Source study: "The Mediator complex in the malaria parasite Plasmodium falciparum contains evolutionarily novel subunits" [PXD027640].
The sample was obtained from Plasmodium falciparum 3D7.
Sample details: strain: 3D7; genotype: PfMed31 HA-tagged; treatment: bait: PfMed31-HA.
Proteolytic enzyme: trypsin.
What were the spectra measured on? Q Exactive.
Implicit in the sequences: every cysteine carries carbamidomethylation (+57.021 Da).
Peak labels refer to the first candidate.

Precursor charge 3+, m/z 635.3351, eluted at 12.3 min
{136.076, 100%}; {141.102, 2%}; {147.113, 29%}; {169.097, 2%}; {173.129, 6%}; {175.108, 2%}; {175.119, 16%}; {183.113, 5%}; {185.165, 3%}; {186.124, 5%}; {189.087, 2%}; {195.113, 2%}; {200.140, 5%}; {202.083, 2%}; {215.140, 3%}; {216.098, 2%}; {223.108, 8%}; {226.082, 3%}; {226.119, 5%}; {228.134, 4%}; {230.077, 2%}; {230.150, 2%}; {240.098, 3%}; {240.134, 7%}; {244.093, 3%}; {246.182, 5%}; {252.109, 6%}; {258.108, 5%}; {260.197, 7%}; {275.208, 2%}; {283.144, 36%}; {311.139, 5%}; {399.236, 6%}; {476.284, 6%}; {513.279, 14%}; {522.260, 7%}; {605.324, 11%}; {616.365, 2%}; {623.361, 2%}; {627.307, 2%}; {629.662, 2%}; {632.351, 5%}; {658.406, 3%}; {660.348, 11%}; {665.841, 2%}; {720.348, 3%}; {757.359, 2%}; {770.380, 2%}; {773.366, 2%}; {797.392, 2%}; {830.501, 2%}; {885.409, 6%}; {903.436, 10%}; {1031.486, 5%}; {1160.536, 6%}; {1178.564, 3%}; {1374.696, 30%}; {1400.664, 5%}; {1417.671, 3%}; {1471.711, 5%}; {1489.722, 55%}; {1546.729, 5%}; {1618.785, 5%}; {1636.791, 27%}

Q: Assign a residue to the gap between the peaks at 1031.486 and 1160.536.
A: It works out to 129.050, which fits glutamate (E) (residue mass 129.043).

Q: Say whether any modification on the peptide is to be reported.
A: No modifications to list.

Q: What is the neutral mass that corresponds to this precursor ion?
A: 1902.983 Da. Working: subtract the proton mass 1.00728 from the m/z, then multiply by 3.

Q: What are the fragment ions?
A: 147.113 [y1]; 260.197 [y2]; 399.236 [b3]; 513.279 [b4]; 616.365 [y5]; 629.662 [precursor-NH3^3]; 632.351 [a5]; 660.348 [b5]; 757.359 [b6-NH3]; 773.366 [b12^2]; 903.436 [b7]; 1031.486 [b8]; 1160.536 [b9]; 1374.696 [y11-NH3]; 1417.671 [b11]

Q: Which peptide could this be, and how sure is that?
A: RIENFNEQEKEQVIK (firm, 99%)

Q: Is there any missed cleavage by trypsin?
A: missed=2; after R1 and K10.

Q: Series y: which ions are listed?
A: y1, y2 and y5.

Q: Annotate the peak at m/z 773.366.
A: mz=773.366; ion=b12^2; description=the first 12 residues (RIENFNEQEKEQ), charge 2+